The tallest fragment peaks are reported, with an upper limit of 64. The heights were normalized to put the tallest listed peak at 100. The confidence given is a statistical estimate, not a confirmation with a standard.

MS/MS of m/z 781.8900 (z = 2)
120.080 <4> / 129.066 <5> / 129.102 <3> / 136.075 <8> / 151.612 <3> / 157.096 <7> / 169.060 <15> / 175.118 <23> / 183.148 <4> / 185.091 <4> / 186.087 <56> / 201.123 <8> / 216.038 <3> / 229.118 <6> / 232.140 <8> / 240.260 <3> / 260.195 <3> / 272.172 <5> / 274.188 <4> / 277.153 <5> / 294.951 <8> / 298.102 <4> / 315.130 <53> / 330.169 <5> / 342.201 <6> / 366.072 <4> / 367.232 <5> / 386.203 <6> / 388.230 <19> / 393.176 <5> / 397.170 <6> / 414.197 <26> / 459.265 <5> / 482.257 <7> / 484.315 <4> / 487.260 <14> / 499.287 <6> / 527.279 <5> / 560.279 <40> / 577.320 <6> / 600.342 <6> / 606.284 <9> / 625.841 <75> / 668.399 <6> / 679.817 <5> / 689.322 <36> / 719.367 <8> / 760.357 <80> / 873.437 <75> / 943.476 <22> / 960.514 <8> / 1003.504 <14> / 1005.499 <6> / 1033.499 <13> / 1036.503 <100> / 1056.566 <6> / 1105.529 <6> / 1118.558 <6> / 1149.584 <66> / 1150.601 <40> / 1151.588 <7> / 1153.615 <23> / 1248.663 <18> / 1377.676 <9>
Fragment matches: 136.075 = imm. Y, 169.060 = b2-17, 175.118 = y1, 186.087 = b2, 201.123 = int(EV-28), 229.118 = int(EV), 274.188 = y2, 277.153 = int(LY), 298.102 = b3-17, 315.130 = b3, 342.201 = int(EVL), 386.203 = a4, 388.230 = y3, 397.170 = b4-17, 414.197 = b4, 499.287 = a5, 527.279 = b5, 560.279 = y5, 689.322 = y6, 760.357 = y7, 873.437 = y8, 1003.504 = b9, 1036.503 = y9, 1149.584 = y10, 1248.663 = y11
Possible peptides:
1. GQEVLYLAEGDNVR	high, 99%
Mods: none; Chemical formula: C67H107N19O24; Calculated mass: 1561.7736 Da; Intensity explained: 65%; Cleavages seen: 11 of 13; Measured neutral mass: 1561.765 Da

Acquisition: The origin of the sample is Homo sapiens. Fragmented by HCD.